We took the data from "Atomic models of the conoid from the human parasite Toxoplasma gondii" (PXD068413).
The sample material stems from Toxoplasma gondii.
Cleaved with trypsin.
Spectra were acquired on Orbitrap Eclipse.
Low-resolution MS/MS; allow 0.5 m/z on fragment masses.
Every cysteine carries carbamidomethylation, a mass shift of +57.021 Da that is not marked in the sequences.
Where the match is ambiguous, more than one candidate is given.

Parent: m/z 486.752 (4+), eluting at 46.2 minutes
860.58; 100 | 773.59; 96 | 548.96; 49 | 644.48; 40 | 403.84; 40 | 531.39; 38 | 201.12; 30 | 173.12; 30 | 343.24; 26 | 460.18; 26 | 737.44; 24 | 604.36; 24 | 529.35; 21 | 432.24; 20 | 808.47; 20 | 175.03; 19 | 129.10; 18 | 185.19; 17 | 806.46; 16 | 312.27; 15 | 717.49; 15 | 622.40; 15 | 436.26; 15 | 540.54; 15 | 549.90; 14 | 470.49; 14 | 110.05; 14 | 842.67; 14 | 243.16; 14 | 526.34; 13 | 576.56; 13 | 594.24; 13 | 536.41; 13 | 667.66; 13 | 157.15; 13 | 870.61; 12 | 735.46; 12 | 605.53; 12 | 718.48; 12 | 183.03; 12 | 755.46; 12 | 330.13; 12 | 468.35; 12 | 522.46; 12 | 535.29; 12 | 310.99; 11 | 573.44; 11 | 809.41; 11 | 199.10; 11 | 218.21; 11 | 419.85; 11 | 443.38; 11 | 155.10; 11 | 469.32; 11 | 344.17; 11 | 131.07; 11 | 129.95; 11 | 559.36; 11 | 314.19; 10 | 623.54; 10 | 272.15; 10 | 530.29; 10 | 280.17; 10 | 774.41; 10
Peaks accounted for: y1 +R 175.03 | y2 +P 272.15 | y3 +A 343.24 | y5 +AD 529.35 | y7 +AH 737.44 | y8 +A 808.47 | y10++ +CQ 548.96 | y11+++ +L 403.84 | b3 +AAH 280.17 | b5 +VG 436.26 | b6 +V 535.29 | b7 +S 622.40 | b8 +L 735.46 | y1-H2O 157.15 | b8-H2O 717.49 | b12++ or b7-H2O 604.36 | imm(H) 110.05 | y8 isotope 809.41
Rank 1: AAHVGVSLLCQAAHADAPR (prob. 0.99)
Mods: only the fixed ones | Chemical formula: C82H134N28O25S | Matched intensity: 29% | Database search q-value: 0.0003 | Source protein: P-type ATPase A domain-containing protein (TGME49_318460, S8F9H9) | Residues: 1140-1158 | Organism: Toxoplasma gondii | Neutral mass: 1942.979 Da | Order taken from the database: A1-H3, V4-G5, C10-Q11, A13-H14, A15-D16